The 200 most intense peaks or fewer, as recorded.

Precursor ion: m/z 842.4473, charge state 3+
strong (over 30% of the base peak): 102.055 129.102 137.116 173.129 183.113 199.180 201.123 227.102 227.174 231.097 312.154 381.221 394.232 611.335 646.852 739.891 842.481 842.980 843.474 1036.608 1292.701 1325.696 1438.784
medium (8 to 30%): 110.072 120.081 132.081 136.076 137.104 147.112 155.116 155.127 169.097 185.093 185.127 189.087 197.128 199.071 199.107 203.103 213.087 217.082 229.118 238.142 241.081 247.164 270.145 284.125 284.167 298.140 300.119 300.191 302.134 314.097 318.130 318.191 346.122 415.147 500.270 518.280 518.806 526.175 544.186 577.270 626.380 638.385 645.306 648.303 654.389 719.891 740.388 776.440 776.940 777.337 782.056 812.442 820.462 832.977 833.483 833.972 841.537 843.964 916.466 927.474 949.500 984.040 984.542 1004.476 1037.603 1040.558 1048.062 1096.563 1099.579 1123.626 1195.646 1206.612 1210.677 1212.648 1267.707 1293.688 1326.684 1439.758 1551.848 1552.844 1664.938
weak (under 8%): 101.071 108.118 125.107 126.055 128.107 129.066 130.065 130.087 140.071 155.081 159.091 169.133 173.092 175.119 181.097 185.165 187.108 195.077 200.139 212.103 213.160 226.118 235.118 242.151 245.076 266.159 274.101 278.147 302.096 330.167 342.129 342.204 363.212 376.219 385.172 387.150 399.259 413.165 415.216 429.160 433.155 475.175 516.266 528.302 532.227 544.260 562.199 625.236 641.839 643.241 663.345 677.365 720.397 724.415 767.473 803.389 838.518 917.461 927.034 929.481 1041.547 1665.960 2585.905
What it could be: {"LSETEDSVIIIDSSPTALK[Label:13C(6)15N(2)]HPEK[Label:13C(6)15N(2)]": "99%"}
Molecular formula: C97[13C]12H181N23[15N]4O40
Intensity explained: 37%
Backbone bonds with an ion: 18 of 22
Protein: ATPase family AAA domain-containing protein 5 (ATAD5, Q96QE3)
Species: Homo sapiens
Measured neutral mass: 2524.320 Da
Fragment ions: b2 201.123; y3 381.221; imm. E 102.055; y9 1036.608; a2 173.129; b2-H2O 183.113; y12 1325.696; y1-H2O 137.116; y13 1438.784; b3-H2O 312.154; y11 1210.677; y15(2+)+i 833.483; int DSV-H2O 284.125; y14 1551.848; y4 518.280; y9+i 1037.603; int SET-H2O 300.119; y4-H2O 500.270; imm. H 110.072; y15(2+) 832.977; y13(2+) 719.891; y1 155.127; y14+i 1552.844; int DSV 302.134; int SET 318.130; y14(2+) 776.440; int TED 346.122; y5 654.389; y10 1123.626; y2 284.167; y19(2+) 1048.062; y14(2+)+i 776.940; y22(2+) 1206.612; y9(2+) 518.806; int PTA 270.145; int SVI 300.191; y15 1664.938; int TEDS 433.155; y6 767.473; int DSVI 415.216; int IID 342.204; int DSSP 387.150; y7 838.518; y13(2+)+i 720.397; y12(2+) 663.345; y2-H2O 266.159; y3-H2O 363.212; b3 330.167

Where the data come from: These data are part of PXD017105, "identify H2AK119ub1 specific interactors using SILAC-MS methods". Source organism: Homo sapiens. Sample details: strain: HEK293T; material: nuclear extract pull-down; extract: mononucleosome pull-down, in-gel digest; bait: H2AK119ub1 mononucleosome and unmodified H2A mononucleosome mixed. The proteins had been digested by trypsin. MS instrument: Q Exactive | fragmentation: HCD.